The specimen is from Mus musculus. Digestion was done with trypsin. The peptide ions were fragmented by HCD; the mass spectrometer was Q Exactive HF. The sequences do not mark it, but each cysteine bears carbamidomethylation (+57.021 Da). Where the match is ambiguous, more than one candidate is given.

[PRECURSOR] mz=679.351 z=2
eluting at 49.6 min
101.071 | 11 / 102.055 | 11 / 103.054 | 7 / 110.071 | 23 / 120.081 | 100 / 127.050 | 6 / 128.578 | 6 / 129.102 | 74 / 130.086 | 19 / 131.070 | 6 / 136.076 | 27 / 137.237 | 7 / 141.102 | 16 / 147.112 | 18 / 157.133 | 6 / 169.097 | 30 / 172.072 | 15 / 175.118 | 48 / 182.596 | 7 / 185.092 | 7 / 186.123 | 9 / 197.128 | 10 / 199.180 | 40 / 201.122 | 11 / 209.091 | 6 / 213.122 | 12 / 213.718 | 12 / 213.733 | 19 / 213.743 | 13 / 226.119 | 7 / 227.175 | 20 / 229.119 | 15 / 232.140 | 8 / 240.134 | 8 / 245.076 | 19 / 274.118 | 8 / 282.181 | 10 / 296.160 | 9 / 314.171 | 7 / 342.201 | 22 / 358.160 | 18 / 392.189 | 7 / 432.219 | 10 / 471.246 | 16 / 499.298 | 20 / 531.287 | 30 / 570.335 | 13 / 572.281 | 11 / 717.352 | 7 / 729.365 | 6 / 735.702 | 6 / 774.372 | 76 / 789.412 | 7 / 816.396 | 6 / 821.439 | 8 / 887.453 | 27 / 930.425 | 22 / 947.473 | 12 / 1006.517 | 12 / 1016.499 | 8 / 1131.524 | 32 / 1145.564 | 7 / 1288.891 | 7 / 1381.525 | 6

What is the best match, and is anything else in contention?
ILDEIGANIEDR (prob. 99%)

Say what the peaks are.
774.372 → y_7+
175.118 → y_1+
199.180 → a_2+
1131.524 → y_10+
887.453 → y_8+
342.201 → b_3+
227.175 → b_2+
358.160 → int(LDE)
471.246 → b_4+
102.055 → imm. E
1016.499 → y_9+
717.352 → y_6+

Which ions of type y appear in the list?
y1, y6, y7, y8, y9 and y10.

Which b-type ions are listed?
b2, b3 and b4.

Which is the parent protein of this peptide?
Pyrroline-5-carboxylate reductase 1, mitochondrial (Pycr1, Q922W5), residues 78 to 89.